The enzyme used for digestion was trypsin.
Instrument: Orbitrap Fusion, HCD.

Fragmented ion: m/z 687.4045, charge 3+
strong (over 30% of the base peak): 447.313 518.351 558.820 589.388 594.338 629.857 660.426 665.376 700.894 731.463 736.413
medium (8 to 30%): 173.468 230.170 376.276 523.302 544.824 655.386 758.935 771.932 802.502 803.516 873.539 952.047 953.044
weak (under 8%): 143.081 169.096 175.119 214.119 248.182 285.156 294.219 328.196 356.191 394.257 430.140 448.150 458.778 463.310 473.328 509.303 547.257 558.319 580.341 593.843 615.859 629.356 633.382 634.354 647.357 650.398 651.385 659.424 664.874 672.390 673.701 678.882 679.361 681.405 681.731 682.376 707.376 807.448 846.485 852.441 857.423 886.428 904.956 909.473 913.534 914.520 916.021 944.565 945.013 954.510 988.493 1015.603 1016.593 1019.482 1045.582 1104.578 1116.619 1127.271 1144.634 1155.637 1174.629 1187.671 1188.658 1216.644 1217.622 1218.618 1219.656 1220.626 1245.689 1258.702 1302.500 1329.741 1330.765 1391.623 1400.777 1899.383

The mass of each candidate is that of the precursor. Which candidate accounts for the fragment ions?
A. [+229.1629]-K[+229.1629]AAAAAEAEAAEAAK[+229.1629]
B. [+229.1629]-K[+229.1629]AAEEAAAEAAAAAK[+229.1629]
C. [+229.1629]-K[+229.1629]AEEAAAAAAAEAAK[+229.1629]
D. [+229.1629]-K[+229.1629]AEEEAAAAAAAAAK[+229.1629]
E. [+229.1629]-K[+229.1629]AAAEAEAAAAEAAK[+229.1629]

Final answer: D, [+229.1629]-K[+229.1629]AEEEAAAAAAAAAK[+229.1629].

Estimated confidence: 0.99
Peak identities: 665.376: b9++, 629.857: b8++, 594.338: b7++, 700.894: b10++, 589.388: y4, 660.426: y5, 518.351: y3, 558.820: b6++, 731.463: y6, 447.313: y2, 736.413: b11++, 802.502: y7, 376.276: y1, 523.302: b5++, 230.170: intact tag, 873.539: y8, 771.932: b12++, 807.448: b13++, 1187.671: b7, 944.565: y9, 1258.702: b8, 394.257: b3++, 214.119: internal-AAA, 285.156: internal-AAAA, 1015.603: y10, 1329.741: b9, 458.778: b4++, 143.081: internal-AA, 1400.777: b10, 294.219: b1++, 681.405: prec-H2O+++, 681.731: prec-NH3+++